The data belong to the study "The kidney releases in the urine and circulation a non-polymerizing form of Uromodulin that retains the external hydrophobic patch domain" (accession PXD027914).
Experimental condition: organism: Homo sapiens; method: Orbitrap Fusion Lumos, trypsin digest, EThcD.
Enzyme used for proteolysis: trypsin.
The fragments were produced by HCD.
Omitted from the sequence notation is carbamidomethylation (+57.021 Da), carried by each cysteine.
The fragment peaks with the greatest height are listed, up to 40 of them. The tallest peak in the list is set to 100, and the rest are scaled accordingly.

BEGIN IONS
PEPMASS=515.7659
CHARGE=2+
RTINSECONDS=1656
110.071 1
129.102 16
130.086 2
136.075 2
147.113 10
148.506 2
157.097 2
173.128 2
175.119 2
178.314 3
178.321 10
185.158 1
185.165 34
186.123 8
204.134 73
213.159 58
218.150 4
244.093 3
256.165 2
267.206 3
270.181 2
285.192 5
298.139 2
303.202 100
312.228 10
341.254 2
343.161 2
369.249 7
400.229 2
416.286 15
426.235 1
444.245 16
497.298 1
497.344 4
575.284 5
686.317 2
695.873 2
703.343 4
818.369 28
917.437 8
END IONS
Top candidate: LVDQMPEAK (prob. 0.50) or IVDQMPEAK (prob. 0.50)
Precursor neutral mass: 1029.517 Da
Peak assignments for the first candidate: y1 (147.113), y2 (218.150), y4 (444.245), y5 (575.284), y6 (703.343), y7 (818.369), y8 (917.437), b2 (213.159), y1-H2O (129.102), y1-NH3 (130.086), y4-H2O (426.235), y6-NH3 (686.317), a2 (185.165), internal-PEA (298.139), internal-VDQ (343.161)